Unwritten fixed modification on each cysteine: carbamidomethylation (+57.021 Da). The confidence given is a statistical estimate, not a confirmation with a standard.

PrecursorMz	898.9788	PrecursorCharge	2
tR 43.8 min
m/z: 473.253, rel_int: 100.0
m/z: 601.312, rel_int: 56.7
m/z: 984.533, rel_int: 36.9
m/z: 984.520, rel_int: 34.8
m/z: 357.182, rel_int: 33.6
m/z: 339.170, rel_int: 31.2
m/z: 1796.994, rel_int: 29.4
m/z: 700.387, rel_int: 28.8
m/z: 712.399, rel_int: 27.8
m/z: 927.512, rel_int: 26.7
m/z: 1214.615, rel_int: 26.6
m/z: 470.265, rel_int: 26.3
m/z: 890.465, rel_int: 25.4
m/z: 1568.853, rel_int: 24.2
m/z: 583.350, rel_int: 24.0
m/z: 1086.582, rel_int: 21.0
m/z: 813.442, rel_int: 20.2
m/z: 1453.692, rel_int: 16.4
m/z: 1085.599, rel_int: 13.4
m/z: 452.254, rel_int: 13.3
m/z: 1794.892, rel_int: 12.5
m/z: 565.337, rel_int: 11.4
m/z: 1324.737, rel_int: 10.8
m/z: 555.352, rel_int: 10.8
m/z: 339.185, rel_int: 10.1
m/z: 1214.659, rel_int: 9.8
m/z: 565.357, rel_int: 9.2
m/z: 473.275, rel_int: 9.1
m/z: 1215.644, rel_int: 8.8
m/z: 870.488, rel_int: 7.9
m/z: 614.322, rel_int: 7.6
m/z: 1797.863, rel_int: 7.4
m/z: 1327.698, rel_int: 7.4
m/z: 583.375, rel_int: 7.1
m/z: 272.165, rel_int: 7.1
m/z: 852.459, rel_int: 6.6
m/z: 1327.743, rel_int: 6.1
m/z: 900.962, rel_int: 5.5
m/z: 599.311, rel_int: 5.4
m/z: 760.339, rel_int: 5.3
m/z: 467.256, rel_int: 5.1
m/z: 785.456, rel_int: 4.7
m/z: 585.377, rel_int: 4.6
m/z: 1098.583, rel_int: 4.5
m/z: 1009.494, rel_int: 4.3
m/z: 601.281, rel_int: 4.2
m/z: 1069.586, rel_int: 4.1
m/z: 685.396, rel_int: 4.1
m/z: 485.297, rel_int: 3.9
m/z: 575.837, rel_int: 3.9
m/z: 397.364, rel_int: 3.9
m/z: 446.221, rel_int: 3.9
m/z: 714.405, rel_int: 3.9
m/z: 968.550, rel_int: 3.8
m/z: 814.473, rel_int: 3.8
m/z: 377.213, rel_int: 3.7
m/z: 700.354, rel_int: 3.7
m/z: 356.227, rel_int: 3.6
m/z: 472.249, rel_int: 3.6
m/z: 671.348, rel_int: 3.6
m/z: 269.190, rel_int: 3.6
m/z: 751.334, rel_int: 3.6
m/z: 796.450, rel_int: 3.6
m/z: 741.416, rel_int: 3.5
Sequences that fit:
1. ARELLDQAISTNGSPPK [probable, 90%]
Modifications: none; Chemical formula: C76H129N23O27; Calculated mass: 1795.9428 Da; Precursor error: +0.1 ppm; Intensity explained: 26%; Bonds covered: 5 of 16; Order not fixed by the main ion series: A1-E3, D6-S10, N12-K17
What each peak is: 599.311: y6+; 700.354: y7+; 1214.615: y12+; 1327.698: y13+; 357.182: b3+; 470.265: b4+; 583.350: b5+; 467.256: y5-H2O+; 339.170: b3-H2O+; 452.254: b4-H2O+; 565.337: b5-H2O+; 555.352: a5+; 890.465: p-NH3++

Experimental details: Species sampled: Arabidopsis thaliana. Sample conditions: material: seedlings; time: 10 days; extract: anti-GFP immunoprecipitation. The digest was prepared with trypsin. Fragmentation: CID; instrument: timsTOF Pro.